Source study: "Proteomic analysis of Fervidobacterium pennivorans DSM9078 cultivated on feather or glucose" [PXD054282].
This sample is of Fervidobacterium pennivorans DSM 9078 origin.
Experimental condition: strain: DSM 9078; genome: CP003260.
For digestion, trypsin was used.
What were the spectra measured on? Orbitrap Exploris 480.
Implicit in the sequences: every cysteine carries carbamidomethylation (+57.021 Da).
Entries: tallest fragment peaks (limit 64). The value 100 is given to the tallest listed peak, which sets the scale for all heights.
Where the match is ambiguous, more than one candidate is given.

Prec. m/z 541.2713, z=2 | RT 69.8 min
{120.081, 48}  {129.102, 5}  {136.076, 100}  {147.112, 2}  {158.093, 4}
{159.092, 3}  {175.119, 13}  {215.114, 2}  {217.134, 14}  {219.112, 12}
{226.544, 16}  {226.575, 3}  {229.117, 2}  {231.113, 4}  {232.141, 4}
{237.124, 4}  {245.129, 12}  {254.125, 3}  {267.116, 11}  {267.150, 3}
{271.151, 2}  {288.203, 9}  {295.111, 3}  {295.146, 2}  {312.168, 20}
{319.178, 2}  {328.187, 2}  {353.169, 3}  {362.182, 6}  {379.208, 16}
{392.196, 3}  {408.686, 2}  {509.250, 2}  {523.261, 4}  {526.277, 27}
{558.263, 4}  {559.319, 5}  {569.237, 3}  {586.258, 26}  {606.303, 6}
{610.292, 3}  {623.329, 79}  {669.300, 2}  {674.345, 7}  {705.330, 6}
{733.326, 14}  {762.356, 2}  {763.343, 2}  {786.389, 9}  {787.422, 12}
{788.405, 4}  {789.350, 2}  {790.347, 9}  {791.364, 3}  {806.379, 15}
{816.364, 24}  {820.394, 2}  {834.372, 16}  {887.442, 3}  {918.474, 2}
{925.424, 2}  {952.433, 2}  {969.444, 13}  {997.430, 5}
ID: YMIDVGDLR
Assignment confidence: 85%
Other contenders: other, probability 15%
Formula: C47H76N12O15S; Monoisotopic mass: 1080.5274 Da; Mass error: +0.6 ppm; Bonds covered: 6 of 8; Taxon: Fervidobacterium pennivorans; Peptide ends: one end was not made by the enzyme; Order taken from the database: V5-D7
Ion assignments: 175.119 y1 | 288.203 y2 | 559.319 y5 | 674.345 y6 | 918.474 y8 | 295.111 b2 | 158.093 y1-NH3 | 267.116 a2 | 328.187 internal IDV | 136.076 imm. Y